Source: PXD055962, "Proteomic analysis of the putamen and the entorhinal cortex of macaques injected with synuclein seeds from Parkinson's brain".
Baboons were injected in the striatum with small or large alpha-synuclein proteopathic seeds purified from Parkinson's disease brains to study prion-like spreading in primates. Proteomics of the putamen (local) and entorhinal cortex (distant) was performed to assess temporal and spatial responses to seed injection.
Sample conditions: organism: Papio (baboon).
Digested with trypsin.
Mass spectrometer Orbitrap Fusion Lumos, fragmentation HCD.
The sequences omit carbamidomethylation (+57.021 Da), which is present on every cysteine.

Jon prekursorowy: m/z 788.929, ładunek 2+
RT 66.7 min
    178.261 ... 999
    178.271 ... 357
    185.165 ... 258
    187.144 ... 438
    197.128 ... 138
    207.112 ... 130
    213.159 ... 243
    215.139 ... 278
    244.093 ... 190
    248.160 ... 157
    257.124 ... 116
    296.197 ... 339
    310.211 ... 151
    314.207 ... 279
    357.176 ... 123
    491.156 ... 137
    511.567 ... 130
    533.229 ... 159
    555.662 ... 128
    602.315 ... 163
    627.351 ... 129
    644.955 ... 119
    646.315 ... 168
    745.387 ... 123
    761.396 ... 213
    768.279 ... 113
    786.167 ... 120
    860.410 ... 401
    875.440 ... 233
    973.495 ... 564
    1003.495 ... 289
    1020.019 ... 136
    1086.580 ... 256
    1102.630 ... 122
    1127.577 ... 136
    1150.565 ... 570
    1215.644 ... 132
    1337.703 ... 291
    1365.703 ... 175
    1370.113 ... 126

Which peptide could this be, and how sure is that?
VLTLFQNINNCLK 99%

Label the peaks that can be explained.
y6 761.396; y7 875.440; y8 1003.495; y9 1150.565; b2 213.159; b3 314.207; b3-H2O 296.197; a2 185.165

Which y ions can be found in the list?
y6, y7, y8 and y9.

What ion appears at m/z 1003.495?
m/z 1003.495: y8, the last 8 residues (QNINNCLK), charge 1+.

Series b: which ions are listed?
b2 and b3.

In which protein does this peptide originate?
Armadillo repeat-containing protein 10 (ARMC10, A0A096MZP9, Papio anubis), residues 245 to 257.